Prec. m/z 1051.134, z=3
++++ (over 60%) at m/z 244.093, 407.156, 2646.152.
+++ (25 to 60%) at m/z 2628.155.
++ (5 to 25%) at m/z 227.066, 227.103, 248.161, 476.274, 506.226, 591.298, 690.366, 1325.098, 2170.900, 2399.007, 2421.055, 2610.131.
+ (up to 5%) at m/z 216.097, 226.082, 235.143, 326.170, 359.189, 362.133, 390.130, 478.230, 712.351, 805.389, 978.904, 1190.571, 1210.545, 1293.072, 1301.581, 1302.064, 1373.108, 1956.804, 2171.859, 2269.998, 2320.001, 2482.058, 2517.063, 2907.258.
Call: DQYVPEVSALDFTQNSESGQLDVDVETK with a calcium ion in place of two protons (+37.947 Da) (unlocalised)
Conf.: tentative, 40%
Precursor neutral mass: 3150.380 Da
Assigned peaks: y24 = 2646.15, b2 = 244.09, b3 = 407.16, y24-H2O = 2628.16, y6 = 690.37, y4 = 476.27, y5 = 591.30, y2 = 248.16, b2-NH3 = 227.07, b4 = 506.23, int PE = 227.10, b2-H2O = 226.08, y25 2+ = 1373.11, b3-NH3 = 390.13, int VPE = 326.17, y22 2+ = 1210.55, y7 = 805.39, y11 = 1190.57, a2 = 216.10, y3-H2O = 359.19, a4 = 478.23

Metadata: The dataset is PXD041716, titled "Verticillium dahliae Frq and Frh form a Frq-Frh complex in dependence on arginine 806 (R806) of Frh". Sample from Verticillium dahliae JR2. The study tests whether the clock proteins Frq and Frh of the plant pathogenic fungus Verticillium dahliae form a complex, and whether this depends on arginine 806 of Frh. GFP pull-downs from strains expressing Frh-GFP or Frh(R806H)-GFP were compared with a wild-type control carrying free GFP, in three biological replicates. Conditions of this sample: strain: JR2; material: mycelium; medium: simulated xylem medium; time: 2 days; extract: GFP pull-down eluate. Protease used: trypsin. Instrument of acquisition: Q Exactive HF. These are deconvoluted peaks, so an ion of higher charge, the precursor included, can appear at its 1+ m/z.